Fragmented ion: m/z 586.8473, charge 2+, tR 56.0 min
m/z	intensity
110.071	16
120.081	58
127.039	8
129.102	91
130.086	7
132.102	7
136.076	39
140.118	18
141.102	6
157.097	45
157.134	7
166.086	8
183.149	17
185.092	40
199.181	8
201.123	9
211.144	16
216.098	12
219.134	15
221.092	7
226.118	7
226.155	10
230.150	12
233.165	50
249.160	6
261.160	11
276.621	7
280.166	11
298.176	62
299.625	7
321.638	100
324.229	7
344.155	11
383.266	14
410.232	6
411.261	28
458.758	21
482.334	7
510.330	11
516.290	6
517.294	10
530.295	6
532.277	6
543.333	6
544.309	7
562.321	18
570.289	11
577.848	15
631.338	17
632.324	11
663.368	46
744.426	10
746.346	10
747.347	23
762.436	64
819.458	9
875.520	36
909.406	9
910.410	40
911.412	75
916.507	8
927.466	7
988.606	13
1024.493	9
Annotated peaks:
y1 +L	132.102
y2 +S	219.134
y5 +KSQ	562.321
y6 +T	663.368
y7 +V	762.436
y8 +L	875.520
y9 +L	988.606
y10²⁺ +P	543.333
b2 +SP	185.092
b3 +L	298.176
b4 +L	411.261
b5 +V	510.330
y2-H2O	201.123
y5-H2O	544.309
y7-H2O	744.426
b3-H2O	280.166
a2	157.097
a4	383.266
a5	482.334
prec-H2O²⁺	577.848
internal PLL	324.229
Candidates, best first:
- SPLLVTKSQSL (confidence 99%)
PTMs: none
Molecular formula: C52H93N13O17
Monoisotopic mass: 1171.6812 Da
Error: -1.0 ppm
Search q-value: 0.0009
Protein's organism: Homo sapiens
Precursor neutral mass: 1171.680 Da

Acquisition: Taxon: Homo sapiens. The sample: clinical group: metastatic ovarian cancer; extract: HLA class I immunopeptidome. Was there a digestion step? No, the peptides were measured without protease treatment. Instrument: Orbitrap Eclipse; fragmentation: HCD.